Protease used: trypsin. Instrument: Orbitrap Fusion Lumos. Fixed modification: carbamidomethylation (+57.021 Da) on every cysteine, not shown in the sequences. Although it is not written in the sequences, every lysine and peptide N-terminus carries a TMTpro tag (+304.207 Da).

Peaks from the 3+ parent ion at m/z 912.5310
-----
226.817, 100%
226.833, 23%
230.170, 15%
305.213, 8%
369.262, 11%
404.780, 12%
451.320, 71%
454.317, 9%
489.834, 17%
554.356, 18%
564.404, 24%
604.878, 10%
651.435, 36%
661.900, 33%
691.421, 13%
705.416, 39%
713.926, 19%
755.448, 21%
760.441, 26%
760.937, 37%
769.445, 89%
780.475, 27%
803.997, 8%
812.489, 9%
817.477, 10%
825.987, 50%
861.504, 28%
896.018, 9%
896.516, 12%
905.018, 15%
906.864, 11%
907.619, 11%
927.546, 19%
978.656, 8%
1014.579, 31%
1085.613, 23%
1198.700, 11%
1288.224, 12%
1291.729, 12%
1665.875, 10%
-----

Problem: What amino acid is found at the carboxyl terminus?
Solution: It is lysine (K).

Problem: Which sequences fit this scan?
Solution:
- KAVAETNSQLASFESIK, probability 0.99

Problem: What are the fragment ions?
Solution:
m/z 451.320: y1
m/z 564.404: y2
m/z 651.435: y3
m/z 780.475: y4
m/z 927.546: y5
m/z 1014.579: y6
m/z 1085.613: y7
m/z 1198.700: y8
m/z 369.262: b1^2
m/z 404.780: b2^2
m/z 907.619: b3
m/z 454.317: b3^2
m/z 978.656: b4
m/z 489.834: b4^2
m/z 554.356: b5^2
m/z 604.878: b6^2
m/z 661.900: b7^2
m/z 705.416: b8^2
m/z 769.445: b9^2
m/z 825.987: b10^2
m/z 861.504: b11^2
m/z 905.018: b12^2
m/z 760.441: b9-18^2
m/z 760.937: b9-17^2
m/z 817.477: b10-17^2
m/z 896.018: b12-18^2
m/z 896.516: b12-17^2
m/z 305.213: intact tag

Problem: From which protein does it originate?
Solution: Long-chain fatty-acid-CoA ligase (Bd3149, Q6MIK6), residues 537 to 553.

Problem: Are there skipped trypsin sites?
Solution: The peptide has 1, after K1.